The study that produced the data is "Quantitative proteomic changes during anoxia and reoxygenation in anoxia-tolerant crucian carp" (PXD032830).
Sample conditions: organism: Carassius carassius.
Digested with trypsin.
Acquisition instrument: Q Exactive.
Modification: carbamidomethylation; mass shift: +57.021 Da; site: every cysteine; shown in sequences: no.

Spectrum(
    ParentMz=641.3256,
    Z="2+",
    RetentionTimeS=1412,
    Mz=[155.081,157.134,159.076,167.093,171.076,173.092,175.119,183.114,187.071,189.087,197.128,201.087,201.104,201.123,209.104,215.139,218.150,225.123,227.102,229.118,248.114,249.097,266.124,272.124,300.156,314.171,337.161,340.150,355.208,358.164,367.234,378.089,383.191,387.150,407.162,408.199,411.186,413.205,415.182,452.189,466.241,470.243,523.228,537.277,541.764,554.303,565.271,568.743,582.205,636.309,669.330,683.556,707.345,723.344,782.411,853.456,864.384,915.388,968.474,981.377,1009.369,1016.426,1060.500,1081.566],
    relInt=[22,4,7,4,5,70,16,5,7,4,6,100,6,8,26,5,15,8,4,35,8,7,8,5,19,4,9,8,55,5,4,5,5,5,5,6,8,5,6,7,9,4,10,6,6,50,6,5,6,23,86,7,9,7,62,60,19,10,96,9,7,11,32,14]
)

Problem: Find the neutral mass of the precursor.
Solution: The calculation (m/z − 1.00728) × 2 returns 1280.637 Da.

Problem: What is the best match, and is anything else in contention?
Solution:
1. AELDALDAQHAK	0.99

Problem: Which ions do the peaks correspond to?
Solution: 159.076: internal-DA-CO | 173.092: a2+ | 187.071: internal-DA | 201.087: b2+ | 201.123: y2-NH3+ | 209.104: internal-HA | 218.150: y2+ | 229.118: internal-LD | 266.124: internal-QH | 300.156: internal-LDA | 314.171: b3+ | 337.161: internal-AQH | 355.208: y3+ | 383.191: y7-NH3++ | 408.199: internal-AQHA | 411.186: b4-H2O+ | 415.182: internal-DALD | 452.189: internal-DAQH | 466.241: y4-NH3+ | 537.277: y5-NH3+ | 554.303: y5+ | 669.330: y6+ | 782.411: y7+ | 853.456: y8+ | 968.474: y9+ | 1081.566: y10+

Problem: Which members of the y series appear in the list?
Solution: y2, y3, y5, y6, y7, y8, y9 and y10.